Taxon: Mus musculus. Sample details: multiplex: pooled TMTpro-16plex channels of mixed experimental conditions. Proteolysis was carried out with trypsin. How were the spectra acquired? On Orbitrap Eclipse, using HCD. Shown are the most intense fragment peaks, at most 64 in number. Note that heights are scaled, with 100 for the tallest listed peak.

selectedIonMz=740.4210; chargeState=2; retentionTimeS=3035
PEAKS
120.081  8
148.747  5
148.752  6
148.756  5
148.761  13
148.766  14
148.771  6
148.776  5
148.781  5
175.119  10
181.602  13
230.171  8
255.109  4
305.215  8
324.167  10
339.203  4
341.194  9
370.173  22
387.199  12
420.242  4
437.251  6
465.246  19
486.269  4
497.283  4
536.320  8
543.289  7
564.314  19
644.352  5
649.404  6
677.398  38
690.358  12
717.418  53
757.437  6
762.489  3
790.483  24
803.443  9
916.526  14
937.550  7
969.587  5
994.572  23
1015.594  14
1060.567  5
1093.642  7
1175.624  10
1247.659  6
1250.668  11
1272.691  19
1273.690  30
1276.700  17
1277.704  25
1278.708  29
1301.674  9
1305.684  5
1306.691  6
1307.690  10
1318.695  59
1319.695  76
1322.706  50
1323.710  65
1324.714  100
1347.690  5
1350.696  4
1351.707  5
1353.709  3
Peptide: (+304.21)-C(+57.02)VLIFGVPS(+27.99)R
Match probability: 90%
Could also be: none close
Formula: C61[13C]7H111N15[15N]2O17S | Mass error: +2.3 ppm | Intensity explained: 28% | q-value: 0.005 | Protein: Delta-aminolevulinic acid dehydratase (Alad, P10518) | Neutral mass: 1478.827 Da
Fragment assignments:
| m/z | ion |
|---|---|
| 120.081 | immonium F |
| 175.119 | y1 |
| 305.215 | tag ion |
| 370.173 | y3-NH3 |
| 387.199 | y3 |
| 437.251 | a1 |
| 465.246 | b1 |
| 486.269 | y4 |
| 536.320 | a2 |
| 543.289 | y5 |
| 564.314 | b2 |
| 649.404 | a3 |
| 677.398 | b3 |
| 690.358 | y6 |
| 762.489 | a4 |
| 790.483 | b4 |
| 803.443 | y7 |
| 916.526 | y8 |
| 937.550 | b5 |
| 994.572 | b6 |
| 1015.594 | y9 |
| 1093.642 | b7 |